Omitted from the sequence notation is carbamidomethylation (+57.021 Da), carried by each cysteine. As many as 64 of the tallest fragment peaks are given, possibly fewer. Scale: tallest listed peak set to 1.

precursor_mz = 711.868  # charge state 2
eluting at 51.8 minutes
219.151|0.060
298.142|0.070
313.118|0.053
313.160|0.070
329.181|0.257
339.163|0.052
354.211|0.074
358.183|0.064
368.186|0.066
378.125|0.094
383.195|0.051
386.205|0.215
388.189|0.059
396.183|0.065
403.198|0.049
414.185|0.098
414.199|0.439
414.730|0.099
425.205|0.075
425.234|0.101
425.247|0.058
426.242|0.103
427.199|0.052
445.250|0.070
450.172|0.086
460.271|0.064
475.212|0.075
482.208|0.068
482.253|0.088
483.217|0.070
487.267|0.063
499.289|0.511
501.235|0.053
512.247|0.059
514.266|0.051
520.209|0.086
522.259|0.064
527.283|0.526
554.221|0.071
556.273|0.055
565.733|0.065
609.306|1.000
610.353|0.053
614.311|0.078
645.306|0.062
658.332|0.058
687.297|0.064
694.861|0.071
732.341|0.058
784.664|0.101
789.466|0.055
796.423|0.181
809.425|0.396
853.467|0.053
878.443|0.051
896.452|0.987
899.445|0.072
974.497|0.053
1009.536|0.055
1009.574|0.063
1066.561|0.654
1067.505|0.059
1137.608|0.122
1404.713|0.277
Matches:
- N(deam)GLAGISSLPFSMK, confident
Modifications: deamidation on N1; Calculated monoisotopic mass: 1421.7225 Da; Bond coverage: 7 of 13; Source protein: Aconitate hydratase (acnA, Q57FS8); Species: Brucella abortus; Residues the ladder does not order: N1-L3, S8-L9, F11-K14
Peak labels:
219.151|0.060 = ?
298.142|0.070 = ?
313.118|0.053 = ?
313.160|0.070 = ?
329.181|0.257 = internal AGIS
339.163|0.052 = b4-H2O
354.211|0.074 = ?
358.183|0.064 = ?
368.186|0.066 = ?
378.125|0.094 = ?
383.195|0.051 = ?
386.205|0.215 = a5
388.189|0.059 = ?
396.183|0.065 = b5-H2O
403.198|0.049 = ?
414.185|0.098 = ?
414.199|0.439 = b5
414.730|0.099 = ?
425.205|0.075 = ?
425.234|0.101 = ?
425.247|0.058 = ?
426.242|0.103 = ?
427.199|0.052 = ?
445.250|0.070 = ?
450.172|0.086 = ?
460.271|0.064 = ?
475.212|0.075 = ?
482.208|0.068 = ?
482.253|0.088 = ?
483.217|0.070 = ?
487.267|0.063 = ?
499.289|0.511 = a6
501.235|0.053 = ?
512.247|0.059 = y4
514.266|0.051 = ?
520.209|0.086 = ?
522.259|0.064 = ?
527.283|0.526 = b6
554.221|0.071 = ?
556.273|0.055 = ?
565.733|0.065 = ?
609.306|1.000 = y5
610.353|0.053 = ?
614.311|0.078 = b7
645.306|0.062 = ?
658.332|0.058 = ?
687.297|0.064 = ?
694.861|0.071 = ?
732.341|0.058 = ?
784.664|0.101 = ?
789.466|0.055 = ?
796.423|0.181 = b9-H2O
809.425|0.396 = y7
853.467|0.053 = ?
878.443|0.051 = y8-H2O
896.452|0.987 = y8
899.445|0.072 = ?
974.497|0.053 = ?
1009.536|0.055 = y9
1009.574|0.063 = ?
1066.561|0.654 = y10
1067.505|0.059 = ?
1137.608|0.122 = y11
1404.713|0.277 = ?

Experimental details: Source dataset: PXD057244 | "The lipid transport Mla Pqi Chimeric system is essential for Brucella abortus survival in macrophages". organism=Brucella abortus. Sample conditions: material: cell lysate; extract: Strep-tag affinity pull-down of MpcA (MagStrep XT beads). Proteins were cut into peptides with trypsin. Tandem mass spectra were obtained on timsTOF Pro.